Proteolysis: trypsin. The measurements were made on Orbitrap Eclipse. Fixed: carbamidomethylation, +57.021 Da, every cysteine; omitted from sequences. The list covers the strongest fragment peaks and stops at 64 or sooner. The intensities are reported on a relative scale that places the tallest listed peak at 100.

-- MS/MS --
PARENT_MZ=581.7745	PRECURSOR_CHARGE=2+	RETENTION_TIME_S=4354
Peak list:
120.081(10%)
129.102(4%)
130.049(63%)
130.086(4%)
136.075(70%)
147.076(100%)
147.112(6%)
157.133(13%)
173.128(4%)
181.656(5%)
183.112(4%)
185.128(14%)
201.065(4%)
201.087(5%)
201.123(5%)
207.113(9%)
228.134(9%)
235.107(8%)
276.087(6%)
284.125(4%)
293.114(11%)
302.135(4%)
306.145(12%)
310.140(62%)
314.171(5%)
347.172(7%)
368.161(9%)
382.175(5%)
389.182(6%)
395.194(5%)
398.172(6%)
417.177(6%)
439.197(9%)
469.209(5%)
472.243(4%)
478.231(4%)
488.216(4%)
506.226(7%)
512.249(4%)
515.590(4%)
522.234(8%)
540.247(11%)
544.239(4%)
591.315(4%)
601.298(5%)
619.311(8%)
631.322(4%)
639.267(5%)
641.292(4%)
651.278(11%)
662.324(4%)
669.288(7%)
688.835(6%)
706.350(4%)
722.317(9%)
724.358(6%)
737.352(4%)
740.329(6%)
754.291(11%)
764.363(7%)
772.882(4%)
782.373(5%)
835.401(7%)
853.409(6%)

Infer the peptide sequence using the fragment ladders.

Precursor neutral mass is 1161.534 Da (m/z 581.7745, charge state 2+).

y series, reading in from the C-terminus, initial value water plus a proton (19.018):
y1 147.076: +128.058 = Q
y2 310.140: +163.064 = Y
y4 544.239: +234.099 = a gap that could be A + Y, or F + S, or H + P
Step from the final y ion to the whole peptide (MH+): 618.30 = residues not identified by this step

b ions, from the N-terminus, starting at a proton (1.007):
b2 185.128: +184.121 = a gap that could be A + L/I
b3 314.171: +129.043 = E
b5 472.243: +158.072 = a gap that could be A + S, or G + T
b6 619.311: +147.068 = F
b7 782.373: +163.062 = Y
b8 853.409: +71.036 = A
Difference between MH+ less water and the last b ion: 291.12 = a gap that could be Q + Y

Result: <184.121>E<158.072>FYAYQ, incomplete where a mass is shown.

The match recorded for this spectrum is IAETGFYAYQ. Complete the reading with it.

184.121 = IA (calculated 184.121)
158.072 = TG (calculated 158.069)
Calculated mass 1161.534 Da; observed 1161.534 Da.

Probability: 99%
Assigned peaks:
m/z 120.081: immonium F
m/z 130.049: y_1-NH3
m/z 136.075: immonium Y
m/z 147.076: y_1
m/z 157.133: a_2
m/z 185.128: b_2
m/z 201.087: int. AE
m/z 207.113: int. YA-CO
m/z 235.107: int. YA
m/z 284.125: int. AET-H2O
m/z 293.114: y_2-NH3
m/z 302.135: int. AET
m/z 306.145: int. TGF
m/z 310.140: y_2
m/z 314.171: b_3
m/z 368.161: int. GFY
m/z 382.175: int. FYA
m/z 398.172: int. YAY
m/z 439.197: int. GFYA
m/z 469.209: int. TGFY
m/z 472.243: b_5
m/z 544.239: y_4
m/z 591.315: a_6
m/z 601.298: b_6-H2O
m/z 619.311: b_6
m/z 764.363: b_7-H2O
m/z 782.373: b_7
m/z 835.401: b_8-H2O
m/z 853.409: b_8